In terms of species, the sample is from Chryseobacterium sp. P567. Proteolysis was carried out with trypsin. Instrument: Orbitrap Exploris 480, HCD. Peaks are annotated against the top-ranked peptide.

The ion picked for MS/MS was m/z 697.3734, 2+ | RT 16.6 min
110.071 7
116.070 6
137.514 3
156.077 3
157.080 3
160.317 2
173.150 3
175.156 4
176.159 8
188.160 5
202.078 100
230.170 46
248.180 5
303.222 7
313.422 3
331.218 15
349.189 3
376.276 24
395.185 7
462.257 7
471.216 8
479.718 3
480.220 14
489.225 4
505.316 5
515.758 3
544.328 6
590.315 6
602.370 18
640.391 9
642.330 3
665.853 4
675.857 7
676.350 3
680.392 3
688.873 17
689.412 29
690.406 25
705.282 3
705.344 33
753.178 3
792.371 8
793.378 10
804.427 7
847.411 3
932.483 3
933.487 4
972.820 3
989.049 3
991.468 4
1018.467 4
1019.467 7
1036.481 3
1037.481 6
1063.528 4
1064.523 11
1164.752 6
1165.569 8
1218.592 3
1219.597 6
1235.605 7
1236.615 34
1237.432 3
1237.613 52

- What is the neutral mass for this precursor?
  M = (m/z − 1.00728) × 2 = 1392.732 Da.

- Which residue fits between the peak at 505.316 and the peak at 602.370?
  Spacing 97.054 -> proline (P), residue mass 97.053.

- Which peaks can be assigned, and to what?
  - 376.276: y1 +K[TMT6plex]
- 505.316: y2 +E
- 602.370: y3 +P
- 804.427: y5 +DS
- 932.483: y6 +Q
- 1063.528: y7 +M
- 331.218: b1 +[TMT6plex]-T
- 462.257: b2 +M
- 590.315: b3 +Q
- 705.344: b4 +D
- 792.371: b5 +S
- 1018.467: b7 +PE
- 303.222: a1
- 230.170: whole tag

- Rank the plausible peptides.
  [TMT6plex]-TMQDSPEK[TMT6plex]
Reliability: 0.99

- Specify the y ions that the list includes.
  y1, y2, y3, y5, y6 and y7.

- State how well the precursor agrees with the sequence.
  The m/z should be 697.3735 in theory, so the error is -0.2 ppm.